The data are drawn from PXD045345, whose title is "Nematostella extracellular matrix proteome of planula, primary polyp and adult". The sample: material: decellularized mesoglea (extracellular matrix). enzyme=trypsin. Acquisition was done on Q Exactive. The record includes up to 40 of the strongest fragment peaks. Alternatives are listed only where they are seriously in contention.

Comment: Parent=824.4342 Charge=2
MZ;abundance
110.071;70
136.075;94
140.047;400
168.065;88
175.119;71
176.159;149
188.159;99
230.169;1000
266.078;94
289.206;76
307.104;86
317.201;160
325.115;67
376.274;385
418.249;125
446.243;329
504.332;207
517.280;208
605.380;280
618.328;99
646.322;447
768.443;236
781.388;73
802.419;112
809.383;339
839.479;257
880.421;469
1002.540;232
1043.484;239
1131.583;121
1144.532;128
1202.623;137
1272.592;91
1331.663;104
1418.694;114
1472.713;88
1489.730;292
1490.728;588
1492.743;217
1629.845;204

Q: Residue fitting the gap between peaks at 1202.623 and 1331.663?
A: gap=129.040; residue=glutamate (E); residue mass=129.043

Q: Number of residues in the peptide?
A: Number of residues: 10.

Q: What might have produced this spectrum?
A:
1. (+229.16)-SEAEYAYTQK(+229.16) [very high]

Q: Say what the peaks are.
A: 376.274 is y1+ | 504.332 is y2+ | 605.380 is y3+ | 768.443 is y4+ | 839.479 is y5+ | 1002.540 is y6+ | 1131.583 is y7+ | 1202.623 is y8+ | 1331.663 is y9+ | 317.201 is b1+ | 446.243 is b2+ | 517.280 is b3+ | 646.322 is b4+ | 809.383 is b5+ | 880.421 is b6+ | 1043.484 is b7+ | 1144.532 is b8+ | 1272.592 is b9+ | 289.206 is a1+ | 418.249 is a2+ | 618.328 is a4+ | 781.388 is a5+ | 136.075 is imm. Y | 230.169 is cleaved tag

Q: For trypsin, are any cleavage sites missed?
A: None were missed.